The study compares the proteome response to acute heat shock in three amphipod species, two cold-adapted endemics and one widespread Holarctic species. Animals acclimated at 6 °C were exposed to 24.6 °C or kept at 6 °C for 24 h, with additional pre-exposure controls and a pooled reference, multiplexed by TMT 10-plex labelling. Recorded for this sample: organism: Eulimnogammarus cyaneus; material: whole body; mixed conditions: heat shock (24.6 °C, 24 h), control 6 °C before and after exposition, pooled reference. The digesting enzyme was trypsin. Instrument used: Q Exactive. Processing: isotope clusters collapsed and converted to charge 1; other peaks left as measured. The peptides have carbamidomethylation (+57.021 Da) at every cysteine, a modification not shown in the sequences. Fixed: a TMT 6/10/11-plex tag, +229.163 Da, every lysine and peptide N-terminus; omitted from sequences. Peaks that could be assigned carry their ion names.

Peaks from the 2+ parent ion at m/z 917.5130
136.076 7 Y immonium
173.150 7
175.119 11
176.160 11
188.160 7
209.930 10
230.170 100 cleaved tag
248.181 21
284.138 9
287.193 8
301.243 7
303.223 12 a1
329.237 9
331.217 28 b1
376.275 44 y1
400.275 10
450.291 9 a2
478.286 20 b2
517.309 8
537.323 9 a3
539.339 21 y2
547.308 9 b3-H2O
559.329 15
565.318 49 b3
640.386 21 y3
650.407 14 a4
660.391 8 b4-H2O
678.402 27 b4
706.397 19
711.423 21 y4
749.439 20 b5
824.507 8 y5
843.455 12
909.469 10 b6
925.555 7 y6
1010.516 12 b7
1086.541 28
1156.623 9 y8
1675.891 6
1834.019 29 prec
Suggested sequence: TFSIACTIATYK - 0.99
Modified residues: only the fixed ones | Chemical formula: C78[13C]8H138N16[15N]2O23S | Calculated mass: 1833.0112 Da | Error: +0.1 ppm | Intensity explained: 71% | Neutral mass: 1833.011 Da | Residues the ladder does not order: none